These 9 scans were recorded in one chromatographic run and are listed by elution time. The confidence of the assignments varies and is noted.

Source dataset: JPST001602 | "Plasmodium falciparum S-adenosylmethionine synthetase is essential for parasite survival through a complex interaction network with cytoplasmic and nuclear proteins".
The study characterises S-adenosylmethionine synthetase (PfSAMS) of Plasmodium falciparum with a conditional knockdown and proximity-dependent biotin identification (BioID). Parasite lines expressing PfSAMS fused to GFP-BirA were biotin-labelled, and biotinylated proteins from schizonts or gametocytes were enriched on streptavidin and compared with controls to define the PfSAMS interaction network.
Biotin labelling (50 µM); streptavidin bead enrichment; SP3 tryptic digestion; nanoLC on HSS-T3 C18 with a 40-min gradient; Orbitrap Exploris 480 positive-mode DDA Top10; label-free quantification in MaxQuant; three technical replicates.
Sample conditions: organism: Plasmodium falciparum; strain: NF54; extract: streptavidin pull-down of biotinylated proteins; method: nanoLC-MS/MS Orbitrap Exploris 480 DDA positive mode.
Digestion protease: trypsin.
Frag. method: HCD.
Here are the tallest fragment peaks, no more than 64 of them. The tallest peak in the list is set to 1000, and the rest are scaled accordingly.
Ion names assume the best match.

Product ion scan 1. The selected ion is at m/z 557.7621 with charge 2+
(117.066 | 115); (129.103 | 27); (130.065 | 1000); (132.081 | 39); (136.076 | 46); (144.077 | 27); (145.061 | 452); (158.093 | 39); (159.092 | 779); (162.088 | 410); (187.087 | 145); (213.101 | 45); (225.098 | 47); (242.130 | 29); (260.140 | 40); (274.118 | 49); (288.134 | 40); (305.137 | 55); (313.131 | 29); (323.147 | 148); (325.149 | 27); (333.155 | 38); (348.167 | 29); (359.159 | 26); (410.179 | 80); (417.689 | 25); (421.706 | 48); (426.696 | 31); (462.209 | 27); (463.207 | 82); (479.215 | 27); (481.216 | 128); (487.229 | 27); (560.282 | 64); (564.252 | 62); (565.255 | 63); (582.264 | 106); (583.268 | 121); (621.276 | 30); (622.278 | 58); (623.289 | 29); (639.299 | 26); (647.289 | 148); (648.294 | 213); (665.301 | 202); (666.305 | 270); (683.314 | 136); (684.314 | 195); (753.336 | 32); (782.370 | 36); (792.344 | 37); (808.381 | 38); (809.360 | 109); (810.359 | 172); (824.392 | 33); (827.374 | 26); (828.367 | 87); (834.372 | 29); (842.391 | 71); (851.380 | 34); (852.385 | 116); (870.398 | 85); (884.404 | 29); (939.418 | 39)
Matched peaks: no assignments
Best candidate: unassigned

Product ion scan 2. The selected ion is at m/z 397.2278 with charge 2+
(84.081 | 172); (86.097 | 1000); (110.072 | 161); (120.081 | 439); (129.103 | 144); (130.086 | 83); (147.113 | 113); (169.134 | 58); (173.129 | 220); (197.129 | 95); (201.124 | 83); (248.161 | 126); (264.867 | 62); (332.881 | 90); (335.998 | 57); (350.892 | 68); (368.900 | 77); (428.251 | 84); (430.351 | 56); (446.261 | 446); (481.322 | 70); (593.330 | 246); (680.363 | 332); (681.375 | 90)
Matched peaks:
84.081  imm(K-NH3)
86.097  imm(L/I)
120.081  imm(F)
129.103  y1-H2O
130.086  y1-NH3
147.113  y1
173.129  a2
201.124  b2
428.251  y4-H2O
446.261  y4
593.330  y5
680.363  y6
Best candidate: ISFVEAK
P(correct): 0.75
Not ruled out: n/a

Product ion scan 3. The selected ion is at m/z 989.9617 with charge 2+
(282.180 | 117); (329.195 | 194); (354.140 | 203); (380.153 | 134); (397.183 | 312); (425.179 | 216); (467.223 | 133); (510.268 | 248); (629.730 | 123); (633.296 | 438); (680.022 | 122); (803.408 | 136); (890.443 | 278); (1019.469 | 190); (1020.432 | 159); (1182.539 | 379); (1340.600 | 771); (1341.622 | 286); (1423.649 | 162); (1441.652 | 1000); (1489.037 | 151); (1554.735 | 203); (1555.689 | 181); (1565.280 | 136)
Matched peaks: no assignments
Best candidate: unassigned

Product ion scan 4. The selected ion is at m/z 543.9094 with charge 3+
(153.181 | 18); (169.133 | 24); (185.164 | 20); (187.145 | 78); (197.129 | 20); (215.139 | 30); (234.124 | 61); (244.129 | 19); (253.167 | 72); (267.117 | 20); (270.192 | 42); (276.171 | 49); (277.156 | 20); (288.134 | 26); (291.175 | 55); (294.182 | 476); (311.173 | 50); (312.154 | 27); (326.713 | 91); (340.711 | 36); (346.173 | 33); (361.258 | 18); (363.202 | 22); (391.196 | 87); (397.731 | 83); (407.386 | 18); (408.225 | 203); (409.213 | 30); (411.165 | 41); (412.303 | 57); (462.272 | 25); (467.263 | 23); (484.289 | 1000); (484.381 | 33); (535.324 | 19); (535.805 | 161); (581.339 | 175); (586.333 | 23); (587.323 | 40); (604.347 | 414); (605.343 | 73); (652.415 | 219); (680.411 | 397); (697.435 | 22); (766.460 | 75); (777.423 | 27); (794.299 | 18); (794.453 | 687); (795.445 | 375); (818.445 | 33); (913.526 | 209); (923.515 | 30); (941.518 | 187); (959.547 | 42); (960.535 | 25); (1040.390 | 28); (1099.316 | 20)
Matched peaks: no assignments
Best candidate: no confident match
Some peaks fit a peptide that may have been co-isolated: LRVDPVNFK, 2+, precursor 544.32. Ions: b2 270.192, y2 294.182, y3 408.225, b4 484.289, b5 581.339, y5 604.347, b6 680.411, b7 794.453, y7 818.445, b8 941.518

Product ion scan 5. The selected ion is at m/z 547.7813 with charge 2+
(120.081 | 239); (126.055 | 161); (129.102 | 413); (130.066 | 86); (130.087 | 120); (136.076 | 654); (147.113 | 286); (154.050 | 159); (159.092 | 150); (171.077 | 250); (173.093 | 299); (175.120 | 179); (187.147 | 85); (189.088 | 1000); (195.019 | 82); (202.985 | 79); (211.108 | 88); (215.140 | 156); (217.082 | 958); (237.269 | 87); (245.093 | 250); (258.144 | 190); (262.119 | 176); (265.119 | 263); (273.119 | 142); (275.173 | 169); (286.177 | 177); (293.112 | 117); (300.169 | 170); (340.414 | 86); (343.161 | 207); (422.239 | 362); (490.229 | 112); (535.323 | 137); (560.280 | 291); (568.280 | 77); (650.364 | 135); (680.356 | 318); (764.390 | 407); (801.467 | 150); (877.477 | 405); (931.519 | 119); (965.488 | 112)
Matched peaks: no assignments
Best candidate: unassigned

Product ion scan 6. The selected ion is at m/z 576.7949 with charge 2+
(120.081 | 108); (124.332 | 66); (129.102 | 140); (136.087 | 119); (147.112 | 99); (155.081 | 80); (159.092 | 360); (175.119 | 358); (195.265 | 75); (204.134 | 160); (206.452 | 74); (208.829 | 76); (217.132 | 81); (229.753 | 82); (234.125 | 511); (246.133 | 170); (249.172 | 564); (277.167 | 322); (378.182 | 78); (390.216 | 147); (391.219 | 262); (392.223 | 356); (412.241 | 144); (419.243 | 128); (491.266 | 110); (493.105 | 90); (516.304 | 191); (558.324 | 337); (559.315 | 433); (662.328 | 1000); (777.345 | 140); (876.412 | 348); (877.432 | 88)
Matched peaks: no assignments
Best candidate: unassigned

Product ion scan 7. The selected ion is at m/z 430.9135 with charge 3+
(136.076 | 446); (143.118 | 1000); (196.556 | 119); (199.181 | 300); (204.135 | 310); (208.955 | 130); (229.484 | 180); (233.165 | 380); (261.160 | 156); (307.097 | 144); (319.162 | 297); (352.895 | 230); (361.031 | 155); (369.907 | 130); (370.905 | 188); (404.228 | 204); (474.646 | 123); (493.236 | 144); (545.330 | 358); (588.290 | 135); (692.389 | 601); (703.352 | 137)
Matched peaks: no assignments
Best candidate: no confident match

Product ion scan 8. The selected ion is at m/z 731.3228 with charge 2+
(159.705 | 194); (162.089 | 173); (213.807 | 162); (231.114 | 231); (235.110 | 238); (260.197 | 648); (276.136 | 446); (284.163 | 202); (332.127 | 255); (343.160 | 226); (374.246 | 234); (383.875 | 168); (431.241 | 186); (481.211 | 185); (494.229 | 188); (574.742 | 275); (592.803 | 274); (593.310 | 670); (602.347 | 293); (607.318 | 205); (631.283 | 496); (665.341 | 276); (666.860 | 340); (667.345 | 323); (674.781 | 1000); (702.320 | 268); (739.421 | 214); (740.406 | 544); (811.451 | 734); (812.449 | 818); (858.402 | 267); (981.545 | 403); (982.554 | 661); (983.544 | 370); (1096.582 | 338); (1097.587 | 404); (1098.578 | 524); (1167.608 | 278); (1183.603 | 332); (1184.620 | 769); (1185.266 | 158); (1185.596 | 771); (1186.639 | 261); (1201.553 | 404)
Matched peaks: no assignments
Best candidate: none found

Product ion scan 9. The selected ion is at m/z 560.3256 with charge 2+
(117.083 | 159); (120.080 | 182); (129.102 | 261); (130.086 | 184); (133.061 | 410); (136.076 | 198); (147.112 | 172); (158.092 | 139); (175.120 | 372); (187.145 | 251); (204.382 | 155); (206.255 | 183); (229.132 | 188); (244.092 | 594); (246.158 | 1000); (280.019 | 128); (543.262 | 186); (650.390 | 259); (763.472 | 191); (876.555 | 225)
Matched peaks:
129.102  y1-H2O
130.086  y1-NH3
136.076  imm(Y)
147.112  y1
244.092  b2
650.390  y5
763.472  y6
876.555  y7
Best candidate: DQLIYNLLK
P(correct): 0.95
Not ruled out: n/a
Formula: C52H86N12O15
Intensity explained: 38%
Residues whose order the peaks leave open: D1-Q2, Y5-L8